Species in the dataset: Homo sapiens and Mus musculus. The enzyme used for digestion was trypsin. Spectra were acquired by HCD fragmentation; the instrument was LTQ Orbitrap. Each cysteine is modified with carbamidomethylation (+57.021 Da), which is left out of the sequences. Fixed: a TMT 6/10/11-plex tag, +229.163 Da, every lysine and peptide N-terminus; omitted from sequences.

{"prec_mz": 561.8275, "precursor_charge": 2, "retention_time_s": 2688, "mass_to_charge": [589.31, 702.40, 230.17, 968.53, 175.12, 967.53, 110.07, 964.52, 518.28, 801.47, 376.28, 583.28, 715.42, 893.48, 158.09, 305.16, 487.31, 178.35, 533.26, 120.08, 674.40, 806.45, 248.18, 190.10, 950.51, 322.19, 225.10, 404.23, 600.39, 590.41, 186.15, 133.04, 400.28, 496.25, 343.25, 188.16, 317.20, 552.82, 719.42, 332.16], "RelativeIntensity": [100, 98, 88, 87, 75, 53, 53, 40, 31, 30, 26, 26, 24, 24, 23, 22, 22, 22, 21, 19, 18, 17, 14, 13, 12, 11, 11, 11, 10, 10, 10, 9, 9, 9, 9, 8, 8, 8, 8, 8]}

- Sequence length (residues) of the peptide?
  The peptide is 8 residues long.

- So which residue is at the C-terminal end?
  It is arginine (R).

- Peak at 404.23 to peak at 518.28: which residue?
  They sit 114.05 apart, and that matches asparagine (N) (residue mass 114.04).

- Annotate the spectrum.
  120.08  Imm-F
158.09  y(1)-NH3
175.12  y(1)
230.17  intact tag
305.16  y(2)-NH3
317.20  b(1)
322.19  y(2)
404.23  b(2)
518.28  b(3)
552.82  prec-H2O²⁺
589.31  b(4)
674.40  a(5)
702.40  b(5)
719.42  y(6)
801.47  b(6)
806.45  y(7)

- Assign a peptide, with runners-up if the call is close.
  SSNALVFR
Conf.: 0.99

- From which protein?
  Ufm1-specific protease 2 (UFSP2, Q9NUQ7, Homo sapiens), residues 47 to 54.

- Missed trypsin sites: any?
  No site was missed.

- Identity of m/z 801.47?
  m/z 801.47 is assigned as b(6), that is, the first 6 residues (SSNALV), charge 1+.